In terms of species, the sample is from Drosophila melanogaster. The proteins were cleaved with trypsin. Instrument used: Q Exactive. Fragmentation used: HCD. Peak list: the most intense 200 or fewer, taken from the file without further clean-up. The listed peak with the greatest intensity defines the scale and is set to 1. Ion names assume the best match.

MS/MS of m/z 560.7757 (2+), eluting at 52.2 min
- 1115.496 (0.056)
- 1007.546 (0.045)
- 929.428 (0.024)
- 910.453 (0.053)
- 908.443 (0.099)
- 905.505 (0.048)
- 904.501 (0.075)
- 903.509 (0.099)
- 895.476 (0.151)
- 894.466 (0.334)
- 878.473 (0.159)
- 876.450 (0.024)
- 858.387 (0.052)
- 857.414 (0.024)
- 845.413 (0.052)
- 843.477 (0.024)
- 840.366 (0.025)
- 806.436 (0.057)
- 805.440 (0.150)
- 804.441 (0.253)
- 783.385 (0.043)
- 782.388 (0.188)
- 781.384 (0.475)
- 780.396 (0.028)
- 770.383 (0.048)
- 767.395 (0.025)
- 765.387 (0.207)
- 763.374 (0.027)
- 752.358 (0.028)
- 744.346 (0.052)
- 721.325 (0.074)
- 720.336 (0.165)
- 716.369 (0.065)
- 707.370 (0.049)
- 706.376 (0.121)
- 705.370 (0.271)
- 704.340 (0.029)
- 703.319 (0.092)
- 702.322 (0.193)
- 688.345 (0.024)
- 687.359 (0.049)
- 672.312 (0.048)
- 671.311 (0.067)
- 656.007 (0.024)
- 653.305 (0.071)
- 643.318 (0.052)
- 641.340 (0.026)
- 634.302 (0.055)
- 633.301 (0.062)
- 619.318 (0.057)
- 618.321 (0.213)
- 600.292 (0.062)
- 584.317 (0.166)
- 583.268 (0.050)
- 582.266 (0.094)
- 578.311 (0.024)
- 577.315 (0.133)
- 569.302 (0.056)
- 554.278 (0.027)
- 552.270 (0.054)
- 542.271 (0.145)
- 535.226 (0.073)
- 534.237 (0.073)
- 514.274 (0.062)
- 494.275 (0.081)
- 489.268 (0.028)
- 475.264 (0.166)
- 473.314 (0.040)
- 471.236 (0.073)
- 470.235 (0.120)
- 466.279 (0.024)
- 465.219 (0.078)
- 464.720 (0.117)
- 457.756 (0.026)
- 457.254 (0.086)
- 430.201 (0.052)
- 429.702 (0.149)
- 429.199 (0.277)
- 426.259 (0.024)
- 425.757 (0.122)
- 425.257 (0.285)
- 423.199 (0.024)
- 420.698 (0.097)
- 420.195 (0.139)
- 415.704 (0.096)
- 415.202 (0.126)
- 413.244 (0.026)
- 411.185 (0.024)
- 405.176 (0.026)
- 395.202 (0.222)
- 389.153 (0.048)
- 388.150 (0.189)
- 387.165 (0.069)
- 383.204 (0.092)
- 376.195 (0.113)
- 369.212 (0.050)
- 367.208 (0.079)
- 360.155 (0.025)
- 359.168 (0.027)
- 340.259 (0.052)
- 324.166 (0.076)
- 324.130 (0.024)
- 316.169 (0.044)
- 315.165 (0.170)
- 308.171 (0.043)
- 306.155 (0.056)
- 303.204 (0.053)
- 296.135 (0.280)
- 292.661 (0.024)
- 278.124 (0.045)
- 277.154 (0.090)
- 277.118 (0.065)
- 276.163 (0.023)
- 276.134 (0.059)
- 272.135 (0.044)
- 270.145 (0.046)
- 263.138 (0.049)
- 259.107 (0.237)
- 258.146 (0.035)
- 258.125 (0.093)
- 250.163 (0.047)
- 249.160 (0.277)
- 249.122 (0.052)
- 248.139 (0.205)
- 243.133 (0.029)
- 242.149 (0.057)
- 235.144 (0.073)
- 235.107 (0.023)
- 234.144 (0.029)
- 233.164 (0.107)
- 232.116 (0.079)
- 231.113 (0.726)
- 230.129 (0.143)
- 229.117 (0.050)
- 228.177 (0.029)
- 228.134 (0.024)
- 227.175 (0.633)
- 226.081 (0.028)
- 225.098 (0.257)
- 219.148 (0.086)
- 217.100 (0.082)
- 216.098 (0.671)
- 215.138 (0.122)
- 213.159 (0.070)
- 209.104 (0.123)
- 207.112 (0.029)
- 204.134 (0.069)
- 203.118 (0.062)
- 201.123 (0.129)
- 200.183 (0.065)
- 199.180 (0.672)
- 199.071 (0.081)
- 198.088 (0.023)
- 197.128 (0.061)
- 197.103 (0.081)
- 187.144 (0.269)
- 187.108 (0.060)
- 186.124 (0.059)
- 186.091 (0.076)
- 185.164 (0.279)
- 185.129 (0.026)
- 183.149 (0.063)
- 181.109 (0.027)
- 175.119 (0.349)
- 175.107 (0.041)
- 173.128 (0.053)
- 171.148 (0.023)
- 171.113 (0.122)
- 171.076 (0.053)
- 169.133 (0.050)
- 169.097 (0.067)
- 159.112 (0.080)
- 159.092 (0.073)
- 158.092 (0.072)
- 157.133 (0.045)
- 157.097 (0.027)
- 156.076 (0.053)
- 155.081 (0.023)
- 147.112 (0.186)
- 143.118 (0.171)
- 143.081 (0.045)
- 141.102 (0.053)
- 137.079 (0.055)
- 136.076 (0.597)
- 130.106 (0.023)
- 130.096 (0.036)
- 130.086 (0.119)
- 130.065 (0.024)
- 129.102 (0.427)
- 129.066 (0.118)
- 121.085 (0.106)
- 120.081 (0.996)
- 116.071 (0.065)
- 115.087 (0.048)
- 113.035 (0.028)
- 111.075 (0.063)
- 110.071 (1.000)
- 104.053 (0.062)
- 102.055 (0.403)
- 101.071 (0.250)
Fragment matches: 175.107 -> y_2, 383.204 -> y_4, 470.235 -> y_5, 569.302 -> y_6, 716.369 -> y_7, 845.413 -> y_8, 276.134 -> b_2, 405.176 -> b_3, 157.097 -> y_2-H2O, 228.134 -> y_3-H2O, 258.125 -> b_2-H2O, 259.107 -> b_2-NH3, 387.165 -> b_3-H2O, 388.150 -> b_3-NH3, 534.237 -> b_4-H2O, 633.301 -> b_5-H2O, 720.336 -> b_6-H2O, 721.325 -> b_6-NH3, 429.199 -> b_7-H2O(2+), 464.720 -> b_8-H2O(2+), 101.071 -> a_1, 248.139 -> a_2, 278.124 -> internal SHA-H2O, 296.135 -> internal SHA, 306.155 -> internal VSH-H2O, 308.171 -> internal HAV, 324.166 -> internal VSH, 395.202 -> internal VSHA, 471.236 -> internal FVSH, 102.055 -> imm(E), 110.071 -> imm(H), 120.081 -> imm(F), 111.075 -> imm(H) M+1, 121.085 -> imm(F) M+1, 389.153 -> b_3-NH3 M+1, 429.702 -> b_7-H2O(2+) M+1, 430.201 -> b_7-H2O(2+) M+2, 465.219 -> b_8-H2O(2+) M+1
Best match: QFEFVSHAVG - 90%
PTMs: none
Calculated monoisotopic mass: 1119.5349 Da
Precursor mass error: +1.7 ppm
Intensity explained: 27%
Bonds covered: 6 of 9
Cleavage: one end was not made by the enzyme
Order taken from the database: Q1-F2, H7-A8, V9-G10